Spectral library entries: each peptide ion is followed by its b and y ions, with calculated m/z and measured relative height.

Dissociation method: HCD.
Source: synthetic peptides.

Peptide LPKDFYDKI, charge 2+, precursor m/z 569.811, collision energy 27
```
(132.102 3) "y1+"
(211.144 7) "b2+"
(260.197 10) "y2+"
(339.239 3) "b3+"
(375.224 3) "y3+"
(454.266 4) "b4+"
(464.742 18) "y7++"
(504.263 24) "b8++"
(513.269 100) "y8++"
(538.287 3) "y4+"
(601.334 3) "b5+"
(685.356 6) "y5+"
(764.398 6) "b6+"
(800.383 13) "y6+"
(879.425 19) "b7+"
(928.477 18) "y7+"
(1007.520 5) "b8+"
(1025.530 18) "y8+"
```

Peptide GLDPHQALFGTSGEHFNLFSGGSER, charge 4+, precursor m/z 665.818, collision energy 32
```
(171.113 20) "b2+"
(175.119 18) "y1+"
(286.140 9) "b3+"
(296.638 6) "y6++"
(360.177 5) "b7++"
(391.194 4) "y3+"
(416.719 4) "b8++"
(448.215 17) "y4+"
(505.237 44) "y5+"
(592.269 100) "y6+"
(625.799 12) "y11++"
(648.310 9) "b6+"
(690.321 3) "y12++"
(714.340 2) "y20+++"
(718.831 10) "y13++"
(719.347 36) "b7+"
(739.337 35) "y7+"
(760.026 11) "y21+++"
(762.347 32) "y14++"
(774.365 3) "b15++"
(786.370 6) "b23+++"
(792.377 9) "y22+++"
(812.871 11) "y15++"
(832.431 34) "b8+"
(841.382 42) "y16++"
(847.900 4) "b16++"
(852.421 14) "y8+"
(904.921 19) "b17++"
(914.916 23) "y17++"
(961.463 19) "b18++"
(966.464 24) "y9+"
(971.458 5) "y18++"
(979.500 6) "b9+"
(1006.977 6) "y19++"
(1036.521 6) "b10+"
(1071.006 3) "y20++"
(1113.532 14) "y10+"
(1250.591 5) "y11+"
```

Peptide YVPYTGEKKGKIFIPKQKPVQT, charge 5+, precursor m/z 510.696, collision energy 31
```
(120.066 63) "y1+"
(248.124 21) "y2+"
(263.139 100) "b2+"
(444.245 21) "y4+"
(455.591 21) "b12+++"
(463.277 53) "y8++"
(504.613 11) "b13+++"
(538.003 11) "y14+++"
(580.701 21) "y15+++"
(593.353 11) "y10++"
(642.723 16) "y17+++"
(676.405 84) "y18+++"
(682.882 26) "b12++"
(700.399 21) "y6+"
(730.760 53) "y19+++"
(742.453 16) "y13++"
(806.501 32) "y14++"
(828.494 5) "y7+"
(925.547 37) "y8+"
```

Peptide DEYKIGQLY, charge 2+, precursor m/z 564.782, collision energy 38
```
(182.081 100) "y1+"
(245.077 66) "b2+"
(295.165 45) "y2+"
(408.140 17) "b3+"
(536.235 7) "b4+"
(593.329 3) "y5+"
(649.319 25) "b5+"
(706.341 10) "b6+"
(721.424 20) "y6+"
(834.399 15) "b7+"
(884.488 17) "y7+"
(947.483 2) "b8+"
```

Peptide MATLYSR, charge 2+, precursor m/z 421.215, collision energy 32
```
(175.119 24) "y1+"
(203.085 27) "b2+"
(262.151 12) "y2+"
(269.653 2) "y4++"
(304.133 10) "b3+"
(425.214 65) "y3+"
(538.298 42) "y4+"
(639.346 100) "y5+"
(710.383 72) "y6+"
```

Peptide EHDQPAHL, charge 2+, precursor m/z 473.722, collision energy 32
```
(132.102 6) "y1+"
(267.109 50) "b2+"
(269.161 100) "y2+"
(382.136 21) "b3+"
(408.175 18) "b7++"
(409.201 10) "y7++"
(437.251 34) "y4+"
(510.194 64) "b4+"
(678.284 100) "b6+"
(680.336 13) "y6+"
```

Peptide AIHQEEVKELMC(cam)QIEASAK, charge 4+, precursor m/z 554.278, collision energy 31
```
(147.113 12) "y1+"
(185.128 3) "b2+"
(218.150 12) "y2+"
(305.182 18) "y3+"
(309.676 4) "y6++"
(322.187 12) "b3+"
(376.219 33) "y4+"
(450.246 6) "b4+"
(453.721 2) "y8++"
(468.251 2) "b8++"
(505.262 100) "y5+"
(532.772 19) "b9++"
(579.289 8) "b5+"
(589.314 38) "b10++"
(618.346 57) "y6+"
(654.834 30) "b11++"
(677.328 3) "y17+++"
(708.331 18) "b6+"
(734.850 8) "b12++"
(746.404 14) "y7+"
(798.879 9) "b13++"
(807.400 38) "b7+"
(906.435 4) "y8+"
(935.495 4) "b8+"
(1064.537 4) "b9+"
(1177.621 3) "b10+"
```

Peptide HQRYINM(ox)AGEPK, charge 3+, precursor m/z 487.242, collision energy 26
```
(147.113 6) "y1+"
(244.166 73) "y2+"
(266.125 4) "b2+"
(293.148 2) "b4++"
(349.690 3) "b5++"
(406.712 8) "b6++"
(430.230 2) "y4+"
(480.229 12) "b7++"
(501.267 4) "y5+"
(515.748 10) "b8++"
(544.259 19) "b9++"
(585.289 1) "b4+"
(597.800 8) "y10++"
(608.780 100) "b10++"
(657.306 3) "b11++"
(661.830 26) "y11++"
(698.373 5) "b5+"
(762.345 2) "y7+"
(812.416 3) "b6+"
```

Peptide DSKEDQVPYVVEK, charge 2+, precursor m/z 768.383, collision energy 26
```
(147.113 13) "y1+"
(276.155 25) "y2+"
(331.161 10) "b3+"
(375.224 29) "y3+"
(450.209 3) "b8++"
(460.204 21) "b4+"
(474.292 10) "y4+"
(531.741 3) "b9++"
(575.231 19) "b5+"
(581.275 5) "b10++"
(630.809 2) "b11++"
(637.356 4) "y5+"
(667.354 37) "y11++"
(695.330 1) "b12++"
(703.289 9) "b6+"
(710.870 63) "y12++"
(734.408 100) "y6+"
(802.358 40) "b7+"
(833.477 22) "y7+"
(899.411 2) "b8+"
(961.535 15) "y8+"
(1062.474 8) "b9+"
(1076.562 30) "y9+"
(1161.542 16) "b10+"
(1205.605 30) "y10+"
(1260.611 11) "b11+"
(1389.653 5) "b12+"
```

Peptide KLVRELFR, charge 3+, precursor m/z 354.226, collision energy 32
```
(175.119 15) "y1+"
(322.187 5) "y2+"
(360.711 4) "y5++"
(410.245 29) "y6++"
(435.271 6) "y3+"
(466.787 100) "y7++"
(564.314 11) "y4+"
```